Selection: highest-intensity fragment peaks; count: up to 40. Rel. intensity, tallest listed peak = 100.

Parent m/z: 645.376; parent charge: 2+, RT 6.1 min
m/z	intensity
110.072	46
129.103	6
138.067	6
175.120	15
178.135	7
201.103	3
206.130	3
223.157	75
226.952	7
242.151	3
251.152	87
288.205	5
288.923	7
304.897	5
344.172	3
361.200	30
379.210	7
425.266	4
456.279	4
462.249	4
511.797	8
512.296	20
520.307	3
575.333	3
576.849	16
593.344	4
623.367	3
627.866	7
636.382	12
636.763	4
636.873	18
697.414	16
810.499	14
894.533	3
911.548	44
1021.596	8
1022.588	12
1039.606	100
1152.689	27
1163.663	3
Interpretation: HLQTLK[+57.0215]SHLR (probable, 90%)
PTMs: carbamidomethylation on K6 | Calculated mass: 1288.7364 Da | Protein: B-cell lymphoma 6 protein (BCL6, P41182) | Residues whose order the peaks leave open: none
Annotated peaks:
110.072	46	Imm-H
129.103	6	n/a
138.067	6	n/a
175.120	15	y1
178.135	7	n/a
201.103	3	n/a
206.130	3	n/a
223.157	75	a2
226.952	7	n/a
242.151	3	internal-LQ
251.152	87	b2
288.205	5	y2
288.923	7	n/a
304.897	5	n/a
344.172	3	n/a
361.200	30	b3-H2O
379.210	7	b3
425.266	4	y3
456.279	4	y7++
462.249	4	b4-H2O
511.797	8	y8-NH3++
512.296	20	y4
520.307	3	y8++
575.333	3	b5-H2O
576.849	16	y9++
593.344	4	b5
623.367	3	n/a
627.866	7	n/a
636.382	12	n/a
636.763	4	n/a
636.873	18	n/a
697.414	16	y5
810.499	14	y6
894.533	3	n/a
911.548	44	y7
1021.596	8	y8-H2O
1022.588	12	y8-NH3
1039.606	100	y8
1152.689	27	y9
1163.663	3	n/a

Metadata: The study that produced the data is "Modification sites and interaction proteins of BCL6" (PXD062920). The sample originates from Homo sapiens. Sample conditions: material: BCL6 immunocomplex gel band; extract: BCL6 immunoprecipitation, in-gel trypsin digest; treatment: bait: BCL6. Proteins were proteolysed with trypsin. The spectra come from Orbitrap Fusion Lumos, and fragmentation was by HCD.